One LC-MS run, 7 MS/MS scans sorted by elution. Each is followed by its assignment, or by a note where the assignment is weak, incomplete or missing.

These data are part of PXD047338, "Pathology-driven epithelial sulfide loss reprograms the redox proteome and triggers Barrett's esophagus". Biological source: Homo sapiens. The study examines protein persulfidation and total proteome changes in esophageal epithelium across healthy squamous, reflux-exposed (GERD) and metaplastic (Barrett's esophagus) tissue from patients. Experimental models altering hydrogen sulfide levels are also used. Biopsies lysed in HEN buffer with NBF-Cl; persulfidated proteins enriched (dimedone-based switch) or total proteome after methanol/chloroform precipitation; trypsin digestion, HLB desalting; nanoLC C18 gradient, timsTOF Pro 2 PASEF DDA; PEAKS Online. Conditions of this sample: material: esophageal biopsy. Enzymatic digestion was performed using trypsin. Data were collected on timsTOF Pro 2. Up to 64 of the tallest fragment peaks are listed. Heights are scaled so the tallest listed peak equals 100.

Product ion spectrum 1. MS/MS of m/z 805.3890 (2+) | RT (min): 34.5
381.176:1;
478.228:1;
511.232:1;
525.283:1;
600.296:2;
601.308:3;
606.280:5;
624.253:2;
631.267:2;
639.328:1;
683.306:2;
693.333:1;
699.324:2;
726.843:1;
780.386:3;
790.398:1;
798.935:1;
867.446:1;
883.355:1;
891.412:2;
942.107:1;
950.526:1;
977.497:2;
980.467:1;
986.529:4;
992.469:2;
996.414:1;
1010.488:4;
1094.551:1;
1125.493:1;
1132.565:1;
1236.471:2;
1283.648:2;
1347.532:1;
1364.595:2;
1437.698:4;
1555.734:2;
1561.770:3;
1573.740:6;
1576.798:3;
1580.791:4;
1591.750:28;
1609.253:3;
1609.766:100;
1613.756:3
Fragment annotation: 478.228 = y4, 606.280 = y5, 624.253 = b5, 683.306 = y12-NH3++, 891.412 = b8, 986.529 = y9, 1125.493 = y10, 1132.565 = b10, 1364.595 = y12-H2O, 1609.766 = precursor
Proposed sequence: KVEQDPGLLQESSR, carrying an aluminium ion in place of three protons (+23.958 Da) at an undetermined site
Confidence: possible, 40%
Alternative assignments: anything else - possible, 60%

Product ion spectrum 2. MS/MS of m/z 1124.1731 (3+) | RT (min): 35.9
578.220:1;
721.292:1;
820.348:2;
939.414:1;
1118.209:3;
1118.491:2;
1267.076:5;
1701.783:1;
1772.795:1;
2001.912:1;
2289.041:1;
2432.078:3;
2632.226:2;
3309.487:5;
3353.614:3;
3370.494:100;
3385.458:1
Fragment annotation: 1118.491 = precursor-NH3+++, 1267.076 = y25++, 1701.783 = y16, 1772.795 = y17, 2001.912 = y19, 2432.078 = y24, 2632.226 = y26
Proposed sequence: AHQTGE(me)TVTGSGTQTQAGATQTVEQDSSHQTGR
Confidence: unlikely, 35%
Alternative assignments: anything else - likely, 65%

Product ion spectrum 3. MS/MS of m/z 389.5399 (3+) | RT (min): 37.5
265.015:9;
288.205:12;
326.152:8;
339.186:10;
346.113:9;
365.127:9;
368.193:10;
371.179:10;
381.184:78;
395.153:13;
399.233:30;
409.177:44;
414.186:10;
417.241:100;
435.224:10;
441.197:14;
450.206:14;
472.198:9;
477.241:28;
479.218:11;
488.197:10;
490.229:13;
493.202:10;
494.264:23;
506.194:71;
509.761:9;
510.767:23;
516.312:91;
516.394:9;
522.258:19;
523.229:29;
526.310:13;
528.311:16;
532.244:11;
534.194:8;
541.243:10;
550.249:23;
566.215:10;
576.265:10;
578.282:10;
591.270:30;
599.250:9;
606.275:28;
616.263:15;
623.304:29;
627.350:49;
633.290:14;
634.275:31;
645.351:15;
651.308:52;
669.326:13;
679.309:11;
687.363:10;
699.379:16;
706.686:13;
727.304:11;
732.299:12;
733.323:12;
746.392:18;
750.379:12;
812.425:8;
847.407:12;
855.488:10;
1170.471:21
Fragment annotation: none made
Proposed sequence: unidentified

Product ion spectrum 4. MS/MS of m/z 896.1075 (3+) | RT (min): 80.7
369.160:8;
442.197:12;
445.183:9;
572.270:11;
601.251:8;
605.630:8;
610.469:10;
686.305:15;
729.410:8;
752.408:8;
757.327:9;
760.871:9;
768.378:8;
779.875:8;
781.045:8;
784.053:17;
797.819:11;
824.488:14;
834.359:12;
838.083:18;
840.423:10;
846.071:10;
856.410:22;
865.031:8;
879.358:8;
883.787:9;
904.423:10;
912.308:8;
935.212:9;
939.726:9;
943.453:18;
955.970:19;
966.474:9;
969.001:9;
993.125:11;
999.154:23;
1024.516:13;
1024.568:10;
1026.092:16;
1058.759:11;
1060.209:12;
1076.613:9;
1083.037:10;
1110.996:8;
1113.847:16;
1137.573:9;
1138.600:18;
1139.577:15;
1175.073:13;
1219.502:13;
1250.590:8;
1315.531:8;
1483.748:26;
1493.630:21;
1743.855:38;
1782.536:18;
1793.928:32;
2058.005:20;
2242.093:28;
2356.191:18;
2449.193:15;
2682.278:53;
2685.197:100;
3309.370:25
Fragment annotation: 686.305 = b8, 856.410 = b10, 943.453 = b11, 1138.600 = y11, 1483.748 = y14, 1743.855 = y16, 2242.093 = y22, 2356.191 = y24
Proposed sequence: S(fo)SKGGPGSAVSPYPTFNPSSDVAALHK
Confidence: unlikely, 10%
Alternative assignments: SS(fo)KGGPGSAVSPYPTFNPSSDVAALHK - unlikely, 10%; SSKGGPGS(fo)AVSPYPTFNPSSDVAALHK - unlikely, 10%; (fo)-SSKGGPGSAVSPYPTFNPSSDVAALHK - unlikely, 10%; anything else - possible, 60%
Positional isomers that this scan does not fully resolve.

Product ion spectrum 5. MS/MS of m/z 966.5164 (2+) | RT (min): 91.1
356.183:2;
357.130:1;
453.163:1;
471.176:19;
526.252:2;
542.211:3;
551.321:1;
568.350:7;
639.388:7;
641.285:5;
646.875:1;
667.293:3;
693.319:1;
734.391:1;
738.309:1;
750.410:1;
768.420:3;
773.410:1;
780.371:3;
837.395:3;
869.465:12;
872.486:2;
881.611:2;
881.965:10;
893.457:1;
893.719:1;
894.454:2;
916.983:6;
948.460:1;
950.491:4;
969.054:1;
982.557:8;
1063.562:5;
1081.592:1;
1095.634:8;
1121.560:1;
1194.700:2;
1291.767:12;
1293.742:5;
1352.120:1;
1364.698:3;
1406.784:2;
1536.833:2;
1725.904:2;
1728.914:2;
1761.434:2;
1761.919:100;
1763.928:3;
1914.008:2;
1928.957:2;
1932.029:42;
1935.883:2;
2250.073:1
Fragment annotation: 837.395 = b6, 869.465 = y7, 893.457 = b14++, 950.491 = b7, 982.557 = y8, 1063.562 = b8, 1095.634 = y9, 1728.914 = y14-NH3, 1932.029 = precursor
Proposed sequence: WS(ph)KILELLRHMVAQK
Confidence: possible, 45%
Alternative assignments: anything else - possible, 55%

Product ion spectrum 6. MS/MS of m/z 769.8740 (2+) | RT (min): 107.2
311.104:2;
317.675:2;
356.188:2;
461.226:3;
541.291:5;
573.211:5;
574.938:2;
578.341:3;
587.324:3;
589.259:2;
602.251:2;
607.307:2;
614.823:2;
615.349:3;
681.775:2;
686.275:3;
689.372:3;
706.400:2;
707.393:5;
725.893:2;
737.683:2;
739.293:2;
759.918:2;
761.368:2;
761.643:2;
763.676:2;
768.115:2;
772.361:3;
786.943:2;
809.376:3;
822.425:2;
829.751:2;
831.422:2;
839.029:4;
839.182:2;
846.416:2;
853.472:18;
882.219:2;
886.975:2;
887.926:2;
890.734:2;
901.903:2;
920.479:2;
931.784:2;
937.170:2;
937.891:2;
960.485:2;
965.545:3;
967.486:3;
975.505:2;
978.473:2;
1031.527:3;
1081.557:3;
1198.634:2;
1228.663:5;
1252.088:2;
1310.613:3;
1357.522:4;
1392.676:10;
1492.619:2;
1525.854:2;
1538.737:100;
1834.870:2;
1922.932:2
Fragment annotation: 311.104 = b2, 541.291 = y8++, 573.211 = b4, 578.341 = y4, 614.823 = y9++, 686.275 = b5, 689.372 = y5-NH3, 706.400 = y5, 761.368 = precursor-NH3++, 853.472 = y6, 1228.663 = y9, 1538.737 = precursor
Proposed sequence: FM(diox)FDLFQQFRK
Confidence: probable, 90%

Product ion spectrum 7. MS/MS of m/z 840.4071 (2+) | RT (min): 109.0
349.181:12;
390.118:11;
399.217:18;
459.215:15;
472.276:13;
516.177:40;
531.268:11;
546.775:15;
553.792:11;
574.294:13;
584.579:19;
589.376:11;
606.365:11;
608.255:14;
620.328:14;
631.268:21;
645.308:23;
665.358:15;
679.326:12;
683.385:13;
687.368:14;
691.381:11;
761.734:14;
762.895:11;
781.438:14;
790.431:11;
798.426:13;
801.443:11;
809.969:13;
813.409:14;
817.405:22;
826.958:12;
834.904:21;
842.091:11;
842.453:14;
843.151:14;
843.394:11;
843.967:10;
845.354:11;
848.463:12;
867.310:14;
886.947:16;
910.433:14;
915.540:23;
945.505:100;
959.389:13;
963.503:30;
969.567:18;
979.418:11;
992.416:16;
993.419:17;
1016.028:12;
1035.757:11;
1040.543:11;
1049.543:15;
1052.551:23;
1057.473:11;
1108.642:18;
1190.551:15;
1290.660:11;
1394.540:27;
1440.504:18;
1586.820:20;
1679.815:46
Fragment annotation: 574.294 = y5, 631.268 = b5, 687.368 = y6, 817.405 = y7-NH3, 993.419 = b8, 1290.660 = y11
Proposed sequence: Q(deam)MEQISQFLQAAER
Confidence: unlikely, 35%
Alternative assignments: anything else - likely, 65%